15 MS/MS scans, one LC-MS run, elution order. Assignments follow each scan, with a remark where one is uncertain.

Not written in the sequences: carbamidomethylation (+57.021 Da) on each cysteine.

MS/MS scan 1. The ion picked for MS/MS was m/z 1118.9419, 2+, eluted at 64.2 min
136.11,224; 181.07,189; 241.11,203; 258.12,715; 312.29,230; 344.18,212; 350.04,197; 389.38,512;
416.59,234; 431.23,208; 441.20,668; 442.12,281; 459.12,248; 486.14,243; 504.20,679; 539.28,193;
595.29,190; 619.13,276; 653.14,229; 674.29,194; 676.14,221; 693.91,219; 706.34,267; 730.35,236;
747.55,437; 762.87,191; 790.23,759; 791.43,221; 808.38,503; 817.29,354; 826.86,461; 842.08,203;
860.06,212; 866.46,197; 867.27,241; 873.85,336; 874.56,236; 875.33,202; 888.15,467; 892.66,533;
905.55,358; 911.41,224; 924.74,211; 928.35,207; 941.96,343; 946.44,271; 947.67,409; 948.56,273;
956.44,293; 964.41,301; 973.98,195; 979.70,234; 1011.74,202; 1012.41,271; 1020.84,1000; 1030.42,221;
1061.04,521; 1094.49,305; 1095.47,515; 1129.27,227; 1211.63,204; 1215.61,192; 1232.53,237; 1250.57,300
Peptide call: TRS(ph)NPHDSS(ph)PSYQDDLEK picked at isotope +1 0.25; or TRSNPHDS(ph)S(ph)PSYQDDLEK picked at isotope +1 0.25; or TRS(ph)NPHDS(ph)SPSYQDDLEK picked at isotope +1 0.10; or T(ph)RSNPHDSS(ph)PSYQDDLEK picked at isotope +1 0.10
Peak annotations under the best match: 136.11: imm Y, 241.11: b2-17, 258.12: b2, 389.38: y3, 441.20: b4-98, 486.14: y4-18, 504.20: y4, 539.28: b4, 619.13: y5 or b5-17, 730.35: y6-17, 747.55: y6, 790.23: b7-98, 888.15: b7, 1094.49: y9, 1250.57: y11-98

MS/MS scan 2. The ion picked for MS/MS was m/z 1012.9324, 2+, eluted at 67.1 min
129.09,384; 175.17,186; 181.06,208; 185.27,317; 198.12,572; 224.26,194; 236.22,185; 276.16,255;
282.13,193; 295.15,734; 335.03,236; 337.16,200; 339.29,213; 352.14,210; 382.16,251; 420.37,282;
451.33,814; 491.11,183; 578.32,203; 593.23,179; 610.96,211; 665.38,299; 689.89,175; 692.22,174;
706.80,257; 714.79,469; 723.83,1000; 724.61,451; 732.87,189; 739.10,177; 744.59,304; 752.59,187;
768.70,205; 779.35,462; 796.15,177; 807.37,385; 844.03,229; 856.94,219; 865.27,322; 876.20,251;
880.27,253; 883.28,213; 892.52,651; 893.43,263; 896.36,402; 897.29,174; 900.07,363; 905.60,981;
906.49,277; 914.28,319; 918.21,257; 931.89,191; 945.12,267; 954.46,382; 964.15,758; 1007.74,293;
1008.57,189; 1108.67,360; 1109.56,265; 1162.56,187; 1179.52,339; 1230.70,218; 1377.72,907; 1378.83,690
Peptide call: S(ph)KPSS(ph)PTATDINSSASASR picked at isotope +1 0.70; or SKPS(ph)S(ph)PTATDINSSASASR picked at isotope +1 0.20; or S(ph)KPS(ph)SPTATDINSSASASR picked at isotope +1 0.05
Peak annotations under the best match: 175.17: y1, 198.12: b2-98, 295.15: b3-98, 382.16: b4-98, 420.37: y4, 491.11: y5, 578.32: y6, 665.38: y7, 723.83: b13^2+ or y15-98^2+, 779.35: y8, 865.27: y17^2+, 880.27: y18-98^2+, 892.52: y9, 893.43: y9 iso1, 1007.74: y10, 1008.57: y10 iso1, 1108.67: y11, 1109.56: y11 iso1, 1162.56: y12-17, 1179.52: y12, 1377.72: y14, 1378.83: y14 iso1

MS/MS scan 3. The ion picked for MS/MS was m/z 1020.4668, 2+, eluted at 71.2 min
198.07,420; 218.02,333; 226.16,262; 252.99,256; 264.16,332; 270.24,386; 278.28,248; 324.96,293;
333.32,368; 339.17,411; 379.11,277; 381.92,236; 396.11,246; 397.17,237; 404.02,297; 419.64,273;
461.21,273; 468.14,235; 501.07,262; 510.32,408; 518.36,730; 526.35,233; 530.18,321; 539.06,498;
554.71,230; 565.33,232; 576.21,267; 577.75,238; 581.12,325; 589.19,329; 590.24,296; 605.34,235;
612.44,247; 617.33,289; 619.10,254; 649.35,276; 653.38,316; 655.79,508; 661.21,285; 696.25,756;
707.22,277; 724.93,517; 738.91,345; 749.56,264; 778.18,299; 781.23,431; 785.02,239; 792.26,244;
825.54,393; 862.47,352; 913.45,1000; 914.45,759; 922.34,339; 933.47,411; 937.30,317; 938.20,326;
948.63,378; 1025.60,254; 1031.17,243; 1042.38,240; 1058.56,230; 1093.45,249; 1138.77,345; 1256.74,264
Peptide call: TS(ph)VSEAQNTQPQVANADAK picked at isotope +1 0.35; or TSVS(ph)EAQNTQPQVANADAK picked at isotope +1 0.25; or T(ph)SVSEAQNTQPQVANADAK picked at isotope +1 0.25
Peak annotations under the best match: 218.02: y2, 270.24: b3-98, 333.32: y3, 404.02: y4, 518.36: y5, 589.19: y6, 913.45: y9, 1256.74: y12

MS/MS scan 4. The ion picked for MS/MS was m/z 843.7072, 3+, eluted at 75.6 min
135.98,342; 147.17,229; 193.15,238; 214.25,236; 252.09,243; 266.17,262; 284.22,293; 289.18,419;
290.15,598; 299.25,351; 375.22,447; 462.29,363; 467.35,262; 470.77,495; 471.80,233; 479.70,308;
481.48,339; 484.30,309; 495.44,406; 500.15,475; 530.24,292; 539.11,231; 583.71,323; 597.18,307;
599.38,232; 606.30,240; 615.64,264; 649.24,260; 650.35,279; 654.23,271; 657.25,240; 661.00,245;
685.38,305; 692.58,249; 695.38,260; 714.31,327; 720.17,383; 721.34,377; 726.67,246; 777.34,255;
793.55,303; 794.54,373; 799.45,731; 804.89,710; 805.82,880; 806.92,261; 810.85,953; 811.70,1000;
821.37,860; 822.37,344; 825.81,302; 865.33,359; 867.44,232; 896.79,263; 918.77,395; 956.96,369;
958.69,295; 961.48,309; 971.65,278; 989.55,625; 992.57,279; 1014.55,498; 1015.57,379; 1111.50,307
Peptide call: RIDDANIST(ph)FNENHTNSTENR picked at isotope +1 0.60; or RIDDANIS(ph)TFNENHTNSTENR picked at isotope +1 0.40
Peak annotations under the best match: 193.15: b3^2+, 252.09: b2-18, 289.18: y2, 500.15: b4, 606.30: y5, 615.64: b11-98^2+ or y15^3+, 649.24: y11-18^2+, 657.25: a6, 685.38: b6, 720.17: y6, 810.85: p-98^3+, 821.37: y7, 867.44: b8-18

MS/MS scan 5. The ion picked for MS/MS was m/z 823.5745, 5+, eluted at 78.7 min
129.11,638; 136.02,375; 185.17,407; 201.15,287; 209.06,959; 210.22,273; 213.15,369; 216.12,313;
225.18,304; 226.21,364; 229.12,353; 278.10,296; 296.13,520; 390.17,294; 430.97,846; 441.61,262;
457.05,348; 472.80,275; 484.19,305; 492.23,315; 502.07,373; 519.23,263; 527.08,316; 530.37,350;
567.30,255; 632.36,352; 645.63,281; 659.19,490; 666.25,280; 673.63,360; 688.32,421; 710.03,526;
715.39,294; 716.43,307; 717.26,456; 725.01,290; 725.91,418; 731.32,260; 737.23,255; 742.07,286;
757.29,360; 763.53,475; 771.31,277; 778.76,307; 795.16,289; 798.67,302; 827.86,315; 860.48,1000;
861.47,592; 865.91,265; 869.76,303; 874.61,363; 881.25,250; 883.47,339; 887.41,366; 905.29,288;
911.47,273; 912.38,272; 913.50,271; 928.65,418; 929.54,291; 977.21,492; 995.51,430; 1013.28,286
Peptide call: AHSPQTDLKDDHDESTPDPQSKS(ph)PNGSTSIPMIENEK picked at isotope +1 0.35; or AHSPQTDLKDDHDESTPDPQSKSPNGS(ph)TSIPMIENEK picked at isotope +1 0.15; or AHSPQTDLKDDHDESTPDPQSKSPNGSTS(ph)IPMIENEK picked at isotope +1 0.15; or AHSPQTDLKDDHDESTPDPQS(ph)KSPNGSTSIPMIENEK picked at isotope +1 0.10
Peak annotations under the best match: 129.11: y1-18, 209.06: b2, 278.10: b3-18, 296.13: b3, 390.17: y3, 519.23: y4, 632.36: y5, 731.32: b13^2+, 737.23: b7, 763.53: y6, 860.48: y7, 861.47: y7 iso1, 995.51: b18^2+

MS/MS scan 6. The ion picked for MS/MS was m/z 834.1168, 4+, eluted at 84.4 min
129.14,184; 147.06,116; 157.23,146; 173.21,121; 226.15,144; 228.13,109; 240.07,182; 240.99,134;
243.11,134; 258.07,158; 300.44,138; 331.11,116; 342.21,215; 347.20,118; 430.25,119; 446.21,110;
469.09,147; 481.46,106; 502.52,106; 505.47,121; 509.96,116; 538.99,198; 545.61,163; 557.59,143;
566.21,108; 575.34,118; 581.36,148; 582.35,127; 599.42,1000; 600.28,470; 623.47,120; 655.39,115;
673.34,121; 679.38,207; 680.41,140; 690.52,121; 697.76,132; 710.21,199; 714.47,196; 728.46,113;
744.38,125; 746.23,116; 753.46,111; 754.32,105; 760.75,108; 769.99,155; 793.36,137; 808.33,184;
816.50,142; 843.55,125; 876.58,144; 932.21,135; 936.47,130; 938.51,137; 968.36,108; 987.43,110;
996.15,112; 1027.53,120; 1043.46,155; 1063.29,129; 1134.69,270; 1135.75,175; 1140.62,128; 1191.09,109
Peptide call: AIRSGN(deam)EEES(ph)GNEQVNHNDEAEEDPLLTR 0.45; or AIRSGNEEES(ph)GN(deam)EQVNHNDEAEEDPLLTR 0.15; or AIRSGNEEES(ph)GNEQVN(deam)HNDEAEEDPLLTR 0.10; or AIRS(ph)GNEEESGNEQVNHNDEAEEDPLLTR picked at isotope +1 0.05
Peak annotations under the best match: 157.23: a2 or y1-18, 243.11: b5^2+, 258.07: y2-18, 502.52: y4, 581.36: y5-18, 599.42: y5, 714.47: y6, 769.99: y13^2+, 843.55: y7, 876.58: y15^2+, 987.43: b9, 1043.46: y9

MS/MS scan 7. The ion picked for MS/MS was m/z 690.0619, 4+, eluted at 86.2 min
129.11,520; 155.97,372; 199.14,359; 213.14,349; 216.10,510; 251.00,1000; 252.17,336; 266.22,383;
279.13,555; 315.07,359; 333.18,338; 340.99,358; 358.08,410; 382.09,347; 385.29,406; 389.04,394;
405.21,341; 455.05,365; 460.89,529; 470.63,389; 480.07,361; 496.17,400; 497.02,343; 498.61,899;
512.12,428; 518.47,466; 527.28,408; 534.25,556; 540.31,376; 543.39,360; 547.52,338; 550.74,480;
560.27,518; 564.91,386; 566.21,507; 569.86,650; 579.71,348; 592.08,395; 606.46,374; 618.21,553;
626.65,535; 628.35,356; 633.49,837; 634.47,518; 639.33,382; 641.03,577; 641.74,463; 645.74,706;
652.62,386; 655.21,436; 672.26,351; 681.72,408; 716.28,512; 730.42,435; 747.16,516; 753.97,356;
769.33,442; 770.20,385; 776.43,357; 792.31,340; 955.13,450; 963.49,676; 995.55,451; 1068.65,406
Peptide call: KHS(ph)MVEQAFQIGNNESENVNSGEK picked at isotope +1 0.98
Peak annotations: 266.22: b2, 333.18: y3, 405.21: a3, 534.25: y5, 633.49: y6, 792.31: b6, 963.49: y9

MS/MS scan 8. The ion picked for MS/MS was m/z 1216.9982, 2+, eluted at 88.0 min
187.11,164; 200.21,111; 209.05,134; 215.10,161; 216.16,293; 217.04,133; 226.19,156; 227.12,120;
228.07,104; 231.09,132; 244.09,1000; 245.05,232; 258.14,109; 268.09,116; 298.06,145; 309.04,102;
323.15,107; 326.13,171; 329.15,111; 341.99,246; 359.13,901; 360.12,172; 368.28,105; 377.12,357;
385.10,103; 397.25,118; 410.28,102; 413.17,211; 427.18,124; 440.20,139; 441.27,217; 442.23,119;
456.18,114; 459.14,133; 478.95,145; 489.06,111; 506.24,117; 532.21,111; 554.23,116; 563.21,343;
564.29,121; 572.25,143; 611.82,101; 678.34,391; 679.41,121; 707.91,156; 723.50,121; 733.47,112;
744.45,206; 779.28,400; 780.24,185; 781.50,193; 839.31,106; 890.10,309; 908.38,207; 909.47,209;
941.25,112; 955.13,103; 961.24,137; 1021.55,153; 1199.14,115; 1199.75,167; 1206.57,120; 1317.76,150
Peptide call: NEDVNIDSNQS(ph)DIETDGETEK picked at isotope +1 0.50; or NEDVNIDS(ph)NQSDIETDGETEK picked at isotope +1 0.50
Peak annotations under the best match: 216.16: a2, 244.09: b2, 258.14: y2-18, 341.99: b3-17, 359.13: b3, 360.12: b3 iso1, 377.12: y3, 440.20: b4-18, 506.24: y4, 554.23: b5-18, 563.21: y5, 564.29: y5 iso1, 572.25: b5, 678.34: y6, 679.41: y6 iso1, 779.28: y7, 780.24: y7 iso1, 908.38: y8, 1021.55: y9

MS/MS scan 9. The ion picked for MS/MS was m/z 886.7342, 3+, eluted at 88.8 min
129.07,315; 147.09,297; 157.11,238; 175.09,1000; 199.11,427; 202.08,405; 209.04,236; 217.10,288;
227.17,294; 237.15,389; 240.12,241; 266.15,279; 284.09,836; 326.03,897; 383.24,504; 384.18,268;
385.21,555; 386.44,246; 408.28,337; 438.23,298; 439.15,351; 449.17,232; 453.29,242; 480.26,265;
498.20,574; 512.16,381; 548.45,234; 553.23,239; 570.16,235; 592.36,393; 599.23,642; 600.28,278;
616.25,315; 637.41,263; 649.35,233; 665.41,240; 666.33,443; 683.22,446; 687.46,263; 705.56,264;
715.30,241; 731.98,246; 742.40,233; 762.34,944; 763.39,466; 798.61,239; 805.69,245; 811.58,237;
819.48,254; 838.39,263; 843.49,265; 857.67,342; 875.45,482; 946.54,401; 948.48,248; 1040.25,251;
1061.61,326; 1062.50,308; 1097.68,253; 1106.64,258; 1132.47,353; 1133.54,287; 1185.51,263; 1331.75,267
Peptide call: NSEDT(ph)SIQKDEPTADAIYTDVHK picked at isotope +1 0.35; or NSEDTS(ph)IQKDEPTADAIYTDVHK picked at isotope +1 0.35; or NSEDTSIQKDEPT(ph)ADAIYTDVHK picked at isotope +1 0.25; or NS(ph)EDTSIQKDEPTADAIYTDVHK picked at isotope +1 0.05
Peak annotations under the best match: 129.07: y1-18, 147.09: y1, 202.08: b2, 266.15: y2-18, 284.09: y2, 383.24: y3, 438.23: y7^2+ or y12-18^3+, 480.26: y4-18, 498.20: y4, 599.23: y5, 600.28: y5 iso1, 616.25: b6-98, 666.33: y12^2+, 762.34: y6, 798.61: b14^2+, 819.48: y21^3+, 875.45: y7, 946.54: y8, 948.48: b17^2+, 1061.61: y9, 1097.68: y19-18^2+, 1106.64: y19^2+, 1132.47: y10, 1133.54: y10 iso1

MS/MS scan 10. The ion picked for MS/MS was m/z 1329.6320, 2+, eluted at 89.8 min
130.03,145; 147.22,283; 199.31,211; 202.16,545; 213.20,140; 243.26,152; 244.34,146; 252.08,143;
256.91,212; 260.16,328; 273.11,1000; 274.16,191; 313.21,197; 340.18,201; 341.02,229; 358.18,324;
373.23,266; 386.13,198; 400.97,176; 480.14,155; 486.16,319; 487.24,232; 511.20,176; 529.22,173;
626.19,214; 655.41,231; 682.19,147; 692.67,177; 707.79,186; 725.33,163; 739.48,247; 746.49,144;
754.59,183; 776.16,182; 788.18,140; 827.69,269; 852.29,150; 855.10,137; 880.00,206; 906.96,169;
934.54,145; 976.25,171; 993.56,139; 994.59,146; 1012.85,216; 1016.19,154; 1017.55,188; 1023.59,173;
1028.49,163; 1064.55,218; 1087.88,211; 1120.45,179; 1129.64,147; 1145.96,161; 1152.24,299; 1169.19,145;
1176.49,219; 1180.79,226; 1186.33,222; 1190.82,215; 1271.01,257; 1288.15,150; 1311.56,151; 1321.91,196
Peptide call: SNAIGAQTQSNKETTS(ph)DNEDLLIK picked at isotope +1 0.45; or SNAIGAQTQSNKETT(ph)SDNEDLLIK picked at isotope +1 0.15; or SNAIGAQTQSNKET(ph)TSDNEDLLIK picked at isotope +1 0.15; or SNAIGAQT(ph)QSNKETTSDNEDLLIK picked at isotope +1 0.05
Peak annotations under the best match: 130.03: y1-17, 147.22: y1, 202.16: b2, 260.16: y2, 273.11: b3, 358.18: a4, 373.23: y3, 386.13: b4, 486.16: y4, 725.33: b8-18, 1023.59: y18-98^2+, 1028.49: y9-98, 1129.64: y10-98, 1311.56: b13-18 or y11-17

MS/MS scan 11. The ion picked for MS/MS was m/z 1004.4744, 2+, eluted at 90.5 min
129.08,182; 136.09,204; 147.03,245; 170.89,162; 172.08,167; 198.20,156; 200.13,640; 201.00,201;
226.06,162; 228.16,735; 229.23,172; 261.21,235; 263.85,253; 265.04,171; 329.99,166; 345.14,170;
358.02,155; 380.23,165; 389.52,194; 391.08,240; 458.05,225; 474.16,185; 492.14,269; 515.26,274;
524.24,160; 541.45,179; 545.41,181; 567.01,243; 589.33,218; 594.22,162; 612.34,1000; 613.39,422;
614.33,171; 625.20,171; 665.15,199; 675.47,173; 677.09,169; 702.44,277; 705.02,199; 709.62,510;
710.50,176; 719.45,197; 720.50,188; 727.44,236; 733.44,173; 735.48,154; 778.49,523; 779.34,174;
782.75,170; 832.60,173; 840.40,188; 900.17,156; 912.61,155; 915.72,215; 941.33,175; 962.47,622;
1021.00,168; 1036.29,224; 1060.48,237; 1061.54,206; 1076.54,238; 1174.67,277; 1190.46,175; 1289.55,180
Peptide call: NIYTNINNPSPS(ph)PPPSSK picked at isotope +1 0.95
Peak annotations: 129.08: y1-18, 136.09: imm Y, 147.03: y1, 200.13: a2, 228.16: b2, 391.08: b3, 474.16: b4-18, 492.14: b4, 515.26: y5, 589.33: b5-17, 594.22: y6-18, 612.34: y6, 613.39: y6 iso1, 702.44: b6-17, 709.62: y14-98^2+, 719.45: b6, 778.49: y8-98, 962.47: y10-98, 1060.48: y10, 1076.54: y11-98, 1174.67: y11, 1190.46: y12-98

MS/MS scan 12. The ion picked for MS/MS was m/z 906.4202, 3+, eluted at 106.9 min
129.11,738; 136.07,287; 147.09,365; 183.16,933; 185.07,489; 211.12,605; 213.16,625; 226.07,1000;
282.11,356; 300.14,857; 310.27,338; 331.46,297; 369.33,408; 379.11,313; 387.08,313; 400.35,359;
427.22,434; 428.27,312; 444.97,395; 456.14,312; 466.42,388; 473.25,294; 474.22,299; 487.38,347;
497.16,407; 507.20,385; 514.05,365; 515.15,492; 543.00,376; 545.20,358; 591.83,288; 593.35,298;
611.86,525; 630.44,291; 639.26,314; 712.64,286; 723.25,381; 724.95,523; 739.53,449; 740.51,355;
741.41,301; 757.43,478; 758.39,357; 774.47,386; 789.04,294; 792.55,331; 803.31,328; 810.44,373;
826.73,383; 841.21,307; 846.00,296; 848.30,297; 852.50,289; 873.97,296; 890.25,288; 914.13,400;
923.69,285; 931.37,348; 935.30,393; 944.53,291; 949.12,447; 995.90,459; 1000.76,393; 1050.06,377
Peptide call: QDSNSPQPIVS(ph)PDSSSSLSSTTSSLK picked at isotope +1 0.40; or QDSNSPQPIVSPDSSS(ph)SLSSTTSSLK picked at isotope +1 0.10; or QDSNSPQPIVSPDSSSS(ph)LSSTTSSLK picked at isotope +1 0.10; or QDSNSPQPIVSPDSS(ph)SSLSSTTSSLK picked at isotope +1 0.10
Peak annotations under the best match: 129.11: y1-18, 147.09: y1, 723.25: y7 or b13^2+, 757.43: b7, 810.44: y8, 848.30: b17-98^2+

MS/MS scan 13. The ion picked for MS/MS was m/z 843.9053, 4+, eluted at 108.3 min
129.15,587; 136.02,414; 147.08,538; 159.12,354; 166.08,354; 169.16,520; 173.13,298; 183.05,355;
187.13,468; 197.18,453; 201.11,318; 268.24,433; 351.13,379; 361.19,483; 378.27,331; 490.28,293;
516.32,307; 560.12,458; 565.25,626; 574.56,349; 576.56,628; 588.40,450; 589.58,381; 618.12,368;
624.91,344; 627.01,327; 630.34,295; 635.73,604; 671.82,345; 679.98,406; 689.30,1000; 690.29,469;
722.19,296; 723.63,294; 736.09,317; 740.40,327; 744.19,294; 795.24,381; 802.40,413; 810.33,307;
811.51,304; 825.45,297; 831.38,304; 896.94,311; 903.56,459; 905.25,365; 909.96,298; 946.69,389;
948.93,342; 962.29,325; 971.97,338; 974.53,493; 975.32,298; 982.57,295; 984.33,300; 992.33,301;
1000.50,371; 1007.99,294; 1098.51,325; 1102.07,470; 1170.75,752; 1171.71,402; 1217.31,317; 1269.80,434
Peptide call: KKGSGEDDEEETETT(ph)PTSTVPVATIAQETLK picked at isotope +1 0.35; or KKGSGEDDEEET(ph)ETTPTSTVPVATIAQETLK picked at isotope +1 0.15; or KKGS(ph)GEDDEEETETTPTSTVPVATIAQETLK picked at isotope +1 0.10; or KKGSGEDDEEETET(ph)TPTSTVPVATIAQETLK picked at isotope +1 0.10
Peak annotations under the best match: 129.15: b2^2+ or y1-18, 147.08: y1, 201.11: b4^2+, 361.19: y3, 490.28: y4, 618.12: y5, 689.30: y6, 690.29: y6 iso1, 802.40: y7, 903.56: y8, 909.96: y17-18^2+, 974.53: y9, 1170.75: y11, 1171.71: y11 iso1, 1269.80: y12

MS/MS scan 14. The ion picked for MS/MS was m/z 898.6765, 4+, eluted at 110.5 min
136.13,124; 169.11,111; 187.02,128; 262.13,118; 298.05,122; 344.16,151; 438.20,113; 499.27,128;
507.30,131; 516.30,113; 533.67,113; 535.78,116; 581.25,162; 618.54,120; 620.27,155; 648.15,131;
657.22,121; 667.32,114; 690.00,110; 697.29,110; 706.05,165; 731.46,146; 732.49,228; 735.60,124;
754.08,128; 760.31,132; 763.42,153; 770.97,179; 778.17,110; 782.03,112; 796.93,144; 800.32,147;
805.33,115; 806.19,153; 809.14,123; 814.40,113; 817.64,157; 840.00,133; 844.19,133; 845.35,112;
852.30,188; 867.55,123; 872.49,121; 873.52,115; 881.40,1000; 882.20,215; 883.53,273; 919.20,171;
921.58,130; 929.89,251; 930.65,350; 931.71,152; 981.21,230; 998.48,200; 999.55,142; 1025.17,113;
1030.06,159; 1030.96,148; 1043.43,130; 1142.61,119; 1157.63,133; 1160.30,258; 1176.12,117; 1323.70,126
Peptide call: ANDQSTAETIELSTATVPAEAS(ph)PVEDEVRQHSK picked at isotope +1 0.90
Peak annotations: 169.11: b2-17, 499.27: y4, 516.30: b5, 800.32: b8-17, 817.64: b16^2+, 881.40: y15^2+ or y16-98^2+, 883.53: y7, 929.89: y16^2+, 981.21: y18-98^2+, 998.48: y8, 999.55: y8 iso1, 1030.06: y18^2+, 1323.70: y11

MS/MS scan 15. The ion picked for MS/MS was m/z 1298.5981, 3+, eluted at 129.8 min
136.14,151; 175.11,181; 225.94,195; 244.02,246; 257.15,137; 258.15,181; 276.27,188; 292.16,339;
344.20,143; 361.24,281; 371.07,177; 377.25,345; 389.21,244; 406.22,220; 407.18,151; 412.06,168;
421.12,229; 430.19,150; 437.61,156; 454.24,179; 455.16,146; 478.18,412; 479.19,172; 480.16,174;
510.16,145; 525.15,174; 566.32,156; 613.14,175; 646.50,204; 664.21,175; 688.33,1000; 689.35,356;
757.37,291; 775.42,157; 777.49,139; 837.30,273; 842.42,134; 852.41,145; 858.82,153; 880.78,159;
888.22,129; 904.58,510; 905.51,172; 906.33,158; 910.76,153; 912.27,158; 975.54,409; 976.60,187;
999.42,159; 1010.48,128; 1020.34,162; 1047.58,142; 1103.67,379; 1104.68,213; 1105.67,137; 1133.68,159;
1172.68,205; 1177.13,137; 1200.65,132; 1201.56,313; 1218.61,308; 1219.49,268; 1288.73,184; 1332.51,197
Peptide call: ENYQELGSLQSSSQTQLENANAANN(deam)GAAFS(ph)PLTTTR 0.85
Peak annotations: 136.14: imm Y, 175.11: y1, 244.02: b2, 258.15: y2-18, 276.27: y2, 377.25: y3, 389.21: b3-18 or b6^2+, 478.18: y4, 479.19: y4 iso1, 664.21: b5, 688.33: y6, 689.35: y6 iso1, 757.37: y7-98, 904.58: y8-98, 905.51: y8-98 iso1, 975.54: y9-98, 976.60: y9-98 iso1, 1103.67: y11-98, 1201.56: y11, 1218.61: y12-98, 1219.49: y12-98 iso1

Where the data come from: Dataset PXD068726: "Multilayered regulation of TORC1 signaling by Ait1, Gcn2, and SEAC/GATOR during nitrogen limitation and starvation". Source species: Saccharomyces cerevisiae. Enzymatic digestion was performed using trypsin. The instrument used was Orbitrap Fusion Lumos. Fragment tolerance: 0.5 m/z.